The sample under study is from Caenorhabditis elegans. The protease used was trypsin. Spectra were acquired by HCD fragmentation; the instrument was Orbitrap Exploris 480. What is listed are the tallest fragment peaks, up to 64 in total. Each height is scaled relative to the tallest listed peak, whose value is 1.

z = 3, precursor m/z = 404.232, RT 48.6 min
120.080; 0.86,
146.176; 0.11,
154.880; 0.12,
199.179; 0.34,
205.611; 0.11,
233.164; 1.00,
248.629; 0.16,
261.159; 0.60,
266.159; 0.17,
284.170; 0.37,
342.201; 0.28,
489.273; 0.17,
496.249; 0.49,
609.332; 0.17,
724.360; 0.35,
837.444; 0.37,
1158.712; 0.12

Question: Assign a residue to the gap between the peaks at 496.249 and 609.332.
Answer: Observed difference: 113.083. Matching residue: leucine or isoleucine (L/I). Residue mass: 113.084.

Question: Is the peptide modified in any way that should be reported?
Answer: No modifications to list.

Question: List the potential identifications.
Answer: LFILDLPDHK, almost certain

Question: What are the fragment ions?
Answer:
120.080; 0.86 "F immonium",
146.176; 0.11 "none",
154.880; 0.12 "none",
199.179; 0.34 "none",
205.611; 0.11 "none",
233.164; 1.00 "a2",
248.629; 0.16 "y4(2+)",
261.159; 0.60 "b2",
266.159; 0.17 "y2-H2O",
284.170; 0.37 "y2",
342.201; 0.28 "internal ILD",
489.273; 0.17 "none",
496.249; 0.49 "y4",
609.332; 0.17 "y5",
724.360; 0.35 "y6",
837.444; 0.37 "y7",
1158.712; 0.12 "none"

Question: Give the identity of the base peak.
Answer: m/z 233.164 = a2; the first 2 residues (LF), charge 1+, minus CO.